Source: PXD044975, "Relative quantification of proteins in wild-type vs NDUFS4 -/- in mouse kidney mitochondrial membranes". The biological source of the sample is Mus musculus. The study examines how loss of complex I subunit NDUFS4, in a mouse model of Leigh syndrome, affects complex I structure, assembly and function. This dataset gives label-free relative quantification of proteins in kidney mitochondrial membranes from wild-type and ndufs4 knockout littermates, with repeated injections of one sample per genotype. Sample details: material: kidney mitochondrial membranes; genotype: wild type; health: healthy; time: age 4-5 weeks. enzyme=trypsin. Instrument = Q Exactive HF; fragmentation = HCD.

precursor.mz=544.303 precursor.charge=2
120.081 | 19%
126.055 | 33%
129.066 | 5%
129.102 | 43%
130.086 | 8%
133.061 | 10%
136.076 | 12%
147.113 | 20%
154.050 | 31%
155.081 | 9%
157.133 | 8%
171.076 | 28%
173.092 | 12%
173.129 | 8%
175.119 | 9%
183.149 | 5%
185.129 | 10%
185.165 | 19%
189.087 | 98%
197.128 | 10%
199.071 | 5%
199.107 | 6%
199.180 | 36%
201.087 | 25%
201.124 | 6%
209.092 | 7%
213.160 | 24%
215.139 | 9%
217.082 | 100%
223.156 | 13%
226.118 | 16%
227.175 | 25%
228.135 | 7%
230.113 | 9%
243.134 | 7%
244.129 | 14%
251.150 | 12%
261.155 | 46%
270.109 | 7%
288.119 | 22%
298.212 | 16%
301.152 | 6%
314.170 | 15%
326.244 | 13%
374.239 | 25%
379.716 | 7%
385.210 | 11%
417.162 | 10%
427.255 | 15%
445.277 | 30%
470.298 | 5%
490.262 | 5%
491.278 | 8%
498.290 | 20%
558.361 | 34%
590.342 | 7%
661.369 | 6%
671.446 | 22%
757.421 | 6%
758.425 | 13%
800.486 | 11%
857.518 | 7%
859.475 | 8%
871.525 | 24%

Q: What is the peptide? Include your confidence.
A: SEAEILAINK (0.99)

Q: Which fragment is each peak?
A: 129.102 = y1-H2O, 130.086 = y1-NH3, 147.113 = y1, 157.133 = LA-CO internal, 173.092 = EA-CO internal, 185.129 = LA internal, 189.087 = a2, 199.071 = b2-H2O, 199.180 = IL-CO internal, 201.087 = EA internal, 215.139 = EI-CO internal, 217.082 = b2, 227.175 = IL internal, 228.135 = IN internal, 243.134 = EI internal, 244.129 = y2-NH3, 261.155 = y2, 270.109 = b3-H2O, 288.119 = b3, 298.212 = ILA internal, 314.170 = AEI internal, 374.239 = y3, 417.162 = b4, 427.255 = AEIL internal, 445.277 = y4, 558.361 = y5, 671.446 = y6, 800.486 = y7, 871.525 = y8

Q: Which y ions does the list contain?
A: y1, y2, y3, y4, y5, y6, y7 and y8.

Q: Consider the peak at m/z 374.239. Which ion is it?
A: Ion: y3. m/z: 374.239. Corresponds to the last 3 residues (INK), charge 1+.

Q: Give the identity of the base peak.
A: The ion at m/z 217.082 is b2, corresponding to the first 2 residues (SE), charge 1+.

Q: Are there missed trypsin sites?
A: There are none.